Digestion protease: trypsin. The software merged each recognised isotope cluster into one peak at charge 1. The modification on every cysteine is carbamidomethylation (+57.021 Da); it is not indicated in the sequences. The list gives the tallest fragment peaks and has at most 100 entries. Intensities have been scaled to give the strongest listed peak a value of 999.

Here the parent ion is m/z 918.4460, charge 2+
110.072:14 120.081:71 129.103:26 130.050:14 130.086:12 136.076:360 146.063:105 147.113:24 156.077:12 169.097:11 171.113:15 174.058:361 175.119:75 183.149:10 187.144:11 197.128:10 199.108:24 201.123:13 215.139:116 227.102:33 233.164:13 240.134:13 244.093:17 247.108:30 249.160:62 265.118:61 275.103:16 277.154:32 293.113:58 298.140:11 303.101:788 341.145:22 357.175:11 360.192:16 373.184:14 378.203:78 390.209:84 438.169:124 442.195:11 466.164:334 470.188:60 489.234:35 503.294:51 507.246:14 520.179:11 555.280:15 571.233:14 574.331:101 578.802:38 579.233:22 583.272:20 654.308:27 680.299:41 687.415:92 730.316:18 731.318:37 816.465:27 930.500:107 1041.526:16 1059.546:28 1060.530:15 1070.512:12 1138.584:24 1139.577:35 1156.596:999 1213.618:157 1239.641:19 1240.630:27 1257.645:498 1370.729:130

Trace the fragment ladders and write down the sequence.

The precursor appears at m/z 918.4460 with charge 2+; its neutral mass is 1834.877 Da.

Here is the y series, read from the C-terminus and starting from water plus a proton (19.018):
y1 175.119: +156.101 = R
y? 390.209: +215.090 = a gap consistent with N + T, or Q + S
y? 503.294: +113.085 = L/I
y? 574.331: +71.037 = A
y? 687.415: +113.084 = L/I
y? 816.465: +129.050 = E
y? 930.500: +114.035 = N
y? 1059.546: +129.046 = E
y? 1156.596: +97.050 = P
y? 1257.645: +101.049 = T
y? 1370.729: +113.084 = L/I
Remainder from the last y ion to MH+: 465.16 = an open gap

The b-ion series, read from the N-terminus, with a start of 1.007 (one proton):
b1 174.058: +173.051 = M with the terminal +42.01
b2 303.101: +129.043 = E
b3 466.164: +163.063 = Y
b5 680.299: +214.135 = a gap consistent with L/I + T

What the steps support is (+42.01)-MEYLTPENELAL[215.090]R; they leave the rest open. Mass does not tell L from I, so L stands for either.

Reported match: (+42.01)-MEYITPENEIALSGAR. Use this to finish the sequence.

The gap of 215.090 is SGA, calculated 215.091.
The peptide's calculated mass is 1834.877 Da.

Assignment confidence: 99%
Assignments: 136.076 imm(Y); 146.063 a1; 171.113 int(TP-CO); 174.058 b1; 175.119 y1; 187.144 int(IT-CO); 197.128 int(IT-H2O); 199.108 int(TP); 201.123 int(LS); 215.139 int(IT); 227.102 int(PE); 244.093 int(EN); 249.160 int(YI-CO); 265.118 int(EY-CO); 275.103 a2; 277.154 int(YI); 293.113 int(EY); 303.101 b2; 341.145 int(PEN); 357.175 int(NEI); 360.192 int(YIT-H2O); 373.184 y4-NH3; 378.203 int(YIT); 390.209 y4; 438.169 a3; 442.195 int(TPEN); 466.164 b3; 470.188 int(PENE); 503.294 y5; 507.246 int(EYIT); 574.331 y6; 578.802 y11^2; 583.272 int(PENEI); 654.308 int(PENEIA); 680.299 b5; 687.415 y7; 816.465 y8; 930.500 y9; 1041.526 y10-H2O; 1059.546 y10; 1138.584 y11-H2O; 1139.577 y11-NH3; 1156.596 y11; 1239.641 y12-H2O; 1257.645 y12; 1370.729 y13